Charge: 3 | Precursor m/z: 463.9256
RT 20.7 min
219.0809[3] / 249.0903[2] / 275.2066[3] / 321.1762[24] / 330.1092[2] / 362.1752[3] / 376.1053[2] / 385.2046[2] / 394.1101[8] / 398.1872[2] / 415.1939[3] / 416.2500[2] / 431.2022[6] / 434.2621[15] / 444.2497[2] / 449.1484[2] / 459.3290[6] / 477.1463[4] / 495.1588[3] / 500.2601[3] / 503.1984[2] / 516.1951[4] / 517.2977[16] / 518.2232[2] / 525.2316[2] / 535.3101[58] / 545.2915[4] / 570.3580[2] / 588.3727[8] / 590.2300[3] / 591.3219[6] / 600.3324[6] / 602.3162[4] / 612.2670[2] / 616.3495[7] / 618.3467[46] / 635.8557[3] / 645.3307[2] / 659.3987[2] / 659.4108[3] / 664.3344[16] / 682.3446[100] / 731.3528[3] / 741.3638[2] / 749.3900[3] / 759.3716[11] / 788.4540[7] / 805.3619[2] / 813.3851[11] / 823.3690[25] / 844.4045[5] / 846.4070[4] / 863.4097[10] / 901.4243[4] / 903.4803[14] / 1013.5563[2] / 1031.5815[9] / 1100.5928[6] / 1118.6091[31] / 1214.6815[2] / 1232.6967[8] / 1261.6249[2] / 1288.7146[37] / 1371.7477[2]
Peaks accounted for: 1288.7146 is y12 | 1118.6091 is y10 | 903.4803 is y8 | 1031.5815 is y9 | 588.3727 is y5 | 788.4540 is y7 | 616.3495 is y11++ | 459.3290 is y4 | 1100.5928 is y10-H2O | 602.3162 is b6 | 659.4108 is y6 | 731.3528 is b7 | 635.8557 is y12-H2O++ | 275.2066 is y2 | 1013.5563 is y9-H2O | 570.3580 is y5-H2O | 444.2497 is int(ISKD)
Peptide call: TGISKDEAEALKK, 0.99
Mods: none
Formula: C59H104N16O22
Precursor mass error: +2.8 ppm
Bond coverage: 10 of 12
From protein: Large ribosomal subunit protein bL12 (rplL, A0A3M7L5P5)
Position in protein: 98-110
Neutral mass: 1388.755 Da
Residues whose order the peaks leave open: A10-L11
Probable second peptide in the scan: DMM[Oxidation]TISSK, 2+, precursor 464.71. Ions: 321.1762 is y3 | 394.1101 is b3 | 434.2621 is y4 | 495.1588 is b4 | 535.3101 is y5 | 682.3446 is y6 | 813.3851 is y7

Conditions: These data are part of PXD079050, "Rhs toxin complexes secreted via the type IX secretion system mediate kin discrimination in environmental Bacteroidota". Taxon: Chryseobacterium nematophagum. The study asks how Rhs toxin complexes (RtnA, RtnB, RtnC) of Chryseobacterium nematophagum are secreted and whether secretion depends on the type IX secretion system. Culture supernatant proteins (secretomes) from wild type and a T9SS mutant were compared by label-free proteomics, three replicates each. Conditions of this sample: material: culture supernatant (secreted proteins); genotype: wild type; time: overnight culture; extract: TCA precipitation. Digested with trypsin. Data acquired on timsTOF HT.